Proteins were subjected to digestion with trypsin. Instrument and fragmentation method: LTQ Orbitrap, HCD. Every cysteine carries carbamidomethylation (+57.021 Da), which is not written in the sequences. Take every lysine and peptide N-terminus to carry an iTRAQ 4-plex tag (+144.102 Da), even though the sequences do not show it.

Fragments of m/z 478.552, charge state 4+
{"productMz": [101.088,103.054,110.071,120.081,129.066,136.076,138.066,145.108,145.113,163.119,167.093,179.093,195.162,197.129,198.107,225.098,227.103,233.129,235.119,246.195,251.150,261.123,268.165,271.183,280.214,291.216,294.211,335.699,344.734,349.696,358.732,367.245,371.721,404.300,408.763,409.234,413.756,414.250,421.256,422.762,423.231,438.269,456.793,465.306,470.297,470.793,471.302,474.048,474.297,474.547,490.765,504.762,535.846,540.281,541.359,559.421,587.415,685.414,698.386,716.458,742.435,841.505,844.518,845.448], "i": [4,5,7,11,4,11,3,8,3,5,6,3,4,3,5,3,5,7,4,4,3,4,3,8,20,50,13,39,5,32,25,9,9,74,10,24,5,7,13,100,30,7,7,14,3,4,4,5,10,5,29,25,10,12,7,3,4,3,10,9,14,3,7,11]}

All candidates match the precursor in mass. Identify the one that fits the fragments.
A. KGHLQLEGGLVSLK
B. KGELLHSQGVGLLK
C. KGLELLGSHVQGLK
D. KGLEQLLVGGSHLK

D, that is, KGLEQLLVGGSHLK.

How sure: firm, 99%
Assigned peaks: H immonium at 110.071, whole tag at 145.108, internal-SH at 225.098, internal-HL at 251.150, y3++ at 271.183, y1+ at 291.216, b3++ at 294.211, b4++ at 358.732, y6++ at 371.721, y2+ at 404.300, b5-H2O++ at 413.756, b5-NH3++ at 414.250, y7++ at 421.256, b5++ at 422.762, b6-H2O++ at 470.297, b6-NH3++ at 470.793, precursor-H2O++++ at 474.048, precursor-NH3++++ at 474.297, precursor-NH3++++ iso1 at 474.547, b7++ at 535.846, y3+ at 541.359, a3+ at 559.421, b3+ at 587.415, y5+ at 685.414, b4+ at 716.458, y6+ at 742.435, y7+ at 841.505, b5+ at 844.518